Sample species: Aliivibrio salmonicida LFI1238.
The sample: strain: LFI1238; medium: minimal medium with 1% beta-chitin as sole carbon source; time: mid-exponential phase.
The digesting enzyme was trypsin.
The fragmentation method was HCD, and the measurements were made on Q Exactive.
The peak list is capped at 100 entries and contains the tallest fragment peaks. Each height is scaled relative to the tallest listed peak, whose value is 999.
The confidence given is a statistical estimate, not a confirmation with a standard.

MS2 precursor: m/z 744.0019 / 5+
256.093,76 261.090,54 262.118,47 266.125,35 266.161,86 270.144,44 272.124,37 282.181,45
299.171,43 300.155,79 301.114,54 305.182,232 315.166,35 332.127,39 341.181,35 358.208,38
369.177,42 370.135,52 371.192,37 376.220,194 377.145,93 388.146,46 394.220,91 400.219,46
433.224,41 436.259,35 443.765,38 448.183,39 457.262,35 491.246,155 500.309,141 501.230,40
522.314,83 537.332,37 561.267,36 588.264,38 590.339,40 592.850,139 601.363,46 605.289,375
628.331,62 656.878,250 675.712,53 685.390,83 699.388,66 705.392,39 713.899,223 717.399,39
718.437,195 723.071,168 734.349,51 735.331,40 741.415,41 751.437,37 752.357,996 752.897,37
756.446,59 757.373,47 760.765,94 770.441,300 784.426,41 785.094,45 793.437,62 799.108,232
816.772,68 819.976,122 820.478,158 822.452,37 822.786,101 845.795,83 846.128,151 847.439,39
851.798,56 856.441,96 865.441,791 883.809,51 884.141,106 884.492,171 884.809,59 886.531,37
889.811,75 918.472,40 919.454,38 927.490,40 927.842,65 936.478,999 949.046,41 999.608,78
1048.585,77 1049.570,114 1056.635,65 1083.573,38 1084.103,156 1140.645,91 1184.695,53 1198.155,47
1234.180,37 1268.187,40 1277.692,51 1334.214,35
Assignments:
y3 305.182
y4 376.220
y5 491.246
y6 605.289
y7 752.357
y8 865.441
y8^2+ 433.224
y9 936.478
y10 1049.570
b2 266.161
b3 394.220
b4 522.314
b6 718.437
b8 886.531
b8^2+ 443.765
b9 999.608
b9^2+ 500.309
b10 1056.635
b11 1184.695
b11^2+ 592.850
b12^2+ 656.878
b13^2+ 685.390
b13^3+ 457.262
b14^2+ 713.899
b15^2+ 770.441
b16^2+ 819.976
b17^2+ 884.492
b19^3+ 675.712
b20^2+ 1048.585
b20^3+ 699.388
b21^2+ 1084.103
b21^3+ 723.071
b22^2+ 1140.645
b22^3+ 760.765
b23^2+ 1198.155
b23^3+ 799.108
b24^3+ 822.786
b25^3+ 851.798
b26^2+ 1334.214
b26^3+ 889.811
y4-H2O 358.208
y6-NH3 588.264
y7-H2O 734.349
y7-NH3 735.331
y8-H2O 847.439
y9-H2O 918.472
y9-NH3 919.454
b5-H2O 601.363
b14-NH3^2+ 705.392
b25-H2O^2+ 1268.187
int FN 262.118
int HQ 266.125
int EAA 272.124
int PAL 282.181
int LGQ 299.171
int AID 300.155
int NDA 301.114
int SNI 315.166
int AAID 371.192
int FND 377.145
int DASN 388.146
int KEAA 400.219
int FNDA 448.183
b16^2+ 13C 820.478
Peptide candidates:
  KHQKPVPALGQQGGIVEKEAAIDASNIAIFNDATGK, probability 0.99
Calculated mass: 3714.9693 Da; Error: +1.0 ppm; Matched intensity: 82%; Cleavages seen: 29 of 35; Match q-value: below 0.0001; Protein: Large ribosomal subunit protein uL24 (rplX, B6EPT6); Taxon: Aliivibrio salmonicida; Observed mass: 3714.973 Da